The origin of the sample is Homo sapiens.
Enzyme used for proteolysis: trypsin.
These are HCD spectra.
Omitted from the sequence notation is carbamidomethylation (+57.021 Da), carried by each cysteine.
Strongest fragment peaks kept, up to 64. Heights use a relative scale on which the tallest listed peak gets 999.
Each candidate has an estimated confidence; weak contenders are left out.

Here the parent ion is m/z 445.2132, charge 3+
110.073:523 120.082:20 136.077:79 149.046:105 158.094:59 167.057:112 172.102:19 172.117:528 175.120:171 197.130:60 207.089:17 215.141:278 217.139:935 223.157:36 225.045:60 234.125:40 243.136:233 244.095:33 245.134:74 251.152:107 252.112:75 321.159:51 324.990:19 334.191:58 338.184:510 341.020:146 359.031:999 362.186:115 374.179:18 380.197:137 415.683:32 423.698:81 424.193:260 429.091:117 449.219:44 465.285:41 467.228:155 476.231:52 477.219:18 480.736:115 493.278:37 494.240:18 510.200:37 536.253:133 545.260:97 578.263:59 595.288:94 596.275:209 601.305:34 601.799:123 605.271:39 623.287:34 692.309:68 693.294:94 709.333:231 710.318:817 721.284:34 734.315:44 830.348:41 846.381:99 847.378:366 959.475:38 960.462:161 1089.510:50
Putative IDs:
  MIELHNQ(deam)EYR, probability 0.75
  MIELHN(deam)QEYR, probability 0.25
The site of the modification is ambiguous.
Protein's organism: Homo sapiens
Precursor neutral mass: 1332.618 Da
Ion assignments (top candidate): a2 at 217.139, y5 at 710.318, immonium H at 110.073, y2 at 338.184, y6 at 847.378, int(IE-CO) at 215.141, y6++ at 424.193, int(IE) at 243.136, y4 at 596.275, y1 at 175.120, y7 at 960.462, y3 at 467.228, int(ELH) at 380.197, y8-H2O++ at 536.253, y9++ at 601.799, int(ELH-H2O) at 362.186, y7++ at 480.736, int(LH) at 251.152, y8++ at 545.260, y5-NH3 at 693.294, immonium Y at 136.077, int(HN) at 252.112, b2 at 245.134, y5-H2O at 692.309, y1-NH3 at 158.094, y4-H2O at 578.263, y2-NH3 at 321.159, y8 at 1089.510, y3-H2O at 449.219, y6-NH3 at 830.348, int(HNQ(deam)E) at 510.200, int(LH-CO) at 223.157, int(NQ(deam)) at 244.095, y6-NH3++ at 415.683, b3 at 374.179, int(ELHN) at 494.240